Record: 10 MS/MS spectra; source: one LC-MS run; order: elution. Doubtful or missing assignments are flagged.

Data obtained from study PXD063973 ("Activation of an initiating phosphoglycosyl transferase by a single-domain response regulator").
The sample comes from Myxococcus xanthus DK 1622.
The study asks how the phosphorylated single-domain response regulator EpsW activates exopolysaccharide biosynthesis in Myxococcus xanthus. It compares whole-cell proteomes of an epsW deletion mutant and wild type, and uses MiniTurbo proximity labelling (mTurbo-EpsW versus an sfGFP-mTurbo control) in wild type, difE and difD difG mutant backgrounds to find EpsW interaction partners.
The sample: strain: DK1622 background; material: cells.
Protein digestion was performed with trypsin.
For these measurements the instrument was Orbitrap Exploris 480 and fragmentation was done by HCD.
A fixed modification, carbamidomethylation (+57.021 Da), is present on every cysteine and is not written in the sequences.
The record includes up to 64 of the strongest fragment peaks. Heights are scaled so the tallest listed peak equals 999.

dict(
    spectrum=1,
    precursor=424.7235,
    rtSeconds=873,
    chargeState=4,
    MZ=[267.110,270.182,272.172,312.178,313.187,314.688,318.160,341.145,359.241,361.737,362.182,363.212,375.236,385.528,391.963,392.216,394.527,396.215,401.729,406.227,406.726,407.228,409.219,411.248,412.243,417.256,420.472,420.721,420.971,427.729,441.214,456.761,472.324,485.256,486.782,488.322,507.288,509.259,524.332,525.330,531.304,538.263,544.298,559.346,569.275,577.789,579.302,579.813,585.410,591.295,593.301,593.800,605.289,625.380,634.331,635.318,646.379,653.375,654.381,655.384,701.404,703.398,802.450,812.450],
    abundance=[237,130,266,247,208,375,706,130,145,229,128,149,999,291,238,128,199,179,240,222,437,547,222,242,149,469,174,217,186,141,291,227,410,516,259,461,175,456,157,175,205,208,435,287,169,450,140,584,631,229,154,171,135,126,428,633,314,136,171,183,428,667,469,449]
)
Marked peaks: no ion series assigned
Assignment: no reliable match
Measured neutral mass: 1694.865 Da

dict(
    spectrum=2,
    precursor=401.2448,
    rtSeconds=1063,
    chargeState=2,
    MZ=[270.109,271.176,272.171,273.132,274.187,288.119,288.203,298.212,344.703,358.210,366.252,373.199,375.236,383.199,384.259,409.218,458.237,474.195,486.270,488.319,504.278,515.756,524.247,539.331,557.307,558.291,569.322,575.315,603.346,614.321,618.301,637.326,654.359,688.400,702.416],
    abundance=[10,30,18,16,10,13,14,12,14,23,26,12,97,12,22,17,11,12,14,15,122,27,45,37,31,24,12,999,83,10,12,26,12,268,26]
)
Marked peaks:
270.109	int AES-H2O
271.176	y(2)-NH3
288.119	int AES
288.203	y(2)
298.212	b(3)
344.703	y(6)^2+
358.210	y(3)-NH3
375.236	y(3)
486.270	y(4)-H2O
504.278	y(4)
557.307	y(5)-H2O
558.291	y(5)-NH3
575.315	y(5)
688.400	y(6)
Assignment: LIAESLR [60%]; alternatively LLAESLR [30%]
Measured neutral mass: 800.475 Da

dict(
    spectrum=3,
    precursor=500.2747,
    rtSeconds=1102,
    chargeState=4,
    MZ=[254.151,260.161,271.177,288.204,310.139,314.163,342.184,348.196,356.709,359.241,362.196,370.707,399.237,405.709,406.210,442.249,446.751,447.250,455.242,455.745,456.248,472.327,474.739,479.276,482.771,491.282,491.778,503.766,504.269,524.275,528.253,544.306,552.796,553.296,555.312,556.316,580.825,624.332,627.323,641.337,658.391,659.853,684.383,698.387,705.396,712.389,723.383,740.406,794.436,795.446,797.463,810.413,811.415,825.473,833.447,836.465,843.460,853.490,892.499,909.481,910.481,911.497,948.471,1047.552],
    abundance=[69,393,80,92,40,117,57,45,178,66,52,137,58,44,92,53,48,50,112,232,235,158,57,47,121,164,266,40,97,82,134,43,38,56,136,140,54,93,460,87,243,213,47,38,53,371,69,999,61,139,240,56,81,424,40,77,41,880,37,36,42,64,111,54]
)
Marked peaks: no ion series assigned
Assignment: no peptide assigned
Measured neutral mass: 1997.070 Da

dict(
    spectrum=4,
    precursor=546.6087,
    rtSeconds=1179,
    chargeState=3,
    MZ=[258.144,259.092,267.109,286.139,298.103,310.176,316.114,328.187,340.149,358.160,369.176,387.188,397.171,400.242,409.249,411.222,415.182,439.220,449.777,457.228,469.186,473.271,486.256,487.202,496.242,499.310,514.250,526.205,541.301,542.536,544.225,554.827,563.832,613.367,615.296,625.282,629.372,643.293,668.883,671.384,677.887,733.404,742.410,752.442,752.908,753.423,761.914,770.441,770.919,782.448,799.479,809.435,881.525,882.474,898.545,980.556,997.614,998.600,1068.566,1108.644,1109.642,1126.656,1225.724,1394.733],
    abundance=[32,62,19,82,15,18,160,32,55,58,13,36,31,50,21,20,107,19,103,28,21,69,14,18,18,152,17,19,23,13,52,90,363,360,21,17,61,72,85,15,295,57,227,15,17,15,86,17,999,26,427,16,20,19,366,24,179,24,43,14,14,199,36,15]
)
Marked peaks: no ion series assigned
Assignment: no peptide assigned
Measured neutral mass: 1636.804 Da
Several fragments fit a peptide of similar m/z: VGEEVEVVGLRPTQK [z=3] - b(3) 286.139, b(4) 415.182, y(4) 473.271, b(5) 514.250, y(5) 629.372, b(6) 643.293, y(7) 799.479, y(8) 898.545, y(9) 997.614, y(10) 1126.656, y(11) 1225.724

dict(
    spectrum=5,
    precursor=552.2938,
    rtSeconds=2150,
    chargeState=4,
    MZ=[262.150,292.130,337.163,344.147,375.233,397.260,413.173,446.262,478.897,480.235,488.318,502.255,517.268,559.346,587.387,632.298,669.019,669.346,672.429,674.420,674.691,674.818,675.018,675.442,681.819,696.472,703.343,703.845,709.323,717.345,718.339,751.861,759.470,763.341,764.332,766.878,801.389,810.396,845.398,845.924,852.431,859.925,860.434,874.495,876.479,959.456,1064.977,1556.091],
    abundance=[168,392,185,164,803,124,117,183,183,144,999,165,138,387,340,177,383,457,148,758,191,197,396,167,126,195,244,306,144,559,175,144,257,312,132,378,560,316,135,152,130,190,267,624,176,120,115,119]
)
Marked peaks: no ion series assigned
Assignment: unassigned
Measured neutral mass: 2205.146 Da

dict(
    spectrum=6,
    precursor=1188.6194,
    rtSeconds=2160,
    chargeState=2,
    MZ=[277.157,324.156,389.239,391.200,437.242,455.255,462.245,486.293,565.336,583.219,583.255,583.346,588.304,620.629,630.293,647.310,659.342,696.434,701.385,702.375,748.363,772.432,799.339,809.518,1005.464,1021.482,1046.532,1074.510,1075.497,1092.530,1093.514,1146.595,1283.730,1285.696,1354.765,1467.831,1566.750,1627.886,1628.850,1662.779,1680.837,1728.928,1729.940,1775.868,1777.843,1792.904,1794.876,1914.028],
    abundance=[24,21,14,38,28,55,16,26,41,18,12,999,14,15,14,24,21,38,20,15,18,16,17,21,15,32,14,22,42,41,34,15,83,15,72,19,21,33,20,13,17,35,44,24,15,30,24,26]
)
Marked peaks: no ion series assigned
Assignment: none found
Measured neutral mass: 2375.224 Da

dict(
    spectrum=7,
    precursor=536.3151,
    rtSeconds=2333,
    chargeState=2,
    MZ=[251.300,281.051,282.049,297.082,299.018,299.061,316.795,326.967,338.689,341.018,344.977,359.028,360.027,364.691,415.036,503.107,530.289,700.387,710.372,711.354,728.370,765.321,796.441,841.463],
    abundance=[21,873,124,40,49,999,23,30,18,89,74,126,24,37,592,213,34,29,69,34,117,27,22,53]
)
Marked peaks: no ion series assigned
Assignment: unknown
Measured neutral mass: 1070.616 Da

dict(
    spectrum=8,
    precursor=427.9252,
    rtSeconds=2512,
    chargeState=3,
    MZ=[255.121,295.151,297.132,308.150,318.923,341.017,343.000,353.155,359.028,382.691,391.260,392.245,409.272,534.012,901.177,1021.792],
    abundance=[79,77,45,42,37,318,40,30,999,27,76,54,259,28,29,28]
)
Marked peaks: no ion series assigned
Assignment: none found
Measured neutral mass: 1280.754 Da

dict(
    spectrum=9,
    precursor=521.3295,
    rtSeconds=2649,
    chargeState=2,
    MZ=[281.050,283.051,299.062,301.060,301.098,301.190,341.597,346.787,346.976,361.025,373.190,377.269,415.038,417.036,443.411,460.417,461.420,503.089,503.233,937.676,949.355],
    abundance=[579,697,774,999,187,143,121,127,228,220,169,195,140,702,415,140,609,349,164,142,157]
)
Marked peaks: no ion series assigned
Assignment: unidentified
Measured neutral mass: 1040.644 Da

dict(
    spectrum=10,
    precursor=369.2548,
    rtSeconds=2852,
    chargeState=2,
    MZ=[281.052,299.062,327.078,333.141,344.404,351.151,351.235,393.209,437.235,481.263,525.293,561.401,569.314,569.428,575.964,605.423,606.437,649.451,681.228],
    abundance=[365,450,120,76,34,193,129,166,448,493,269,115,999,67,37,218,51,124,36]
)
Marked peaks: no ion series assigned
Assignment: unassigned
Measured neutral mass: 736.495 Da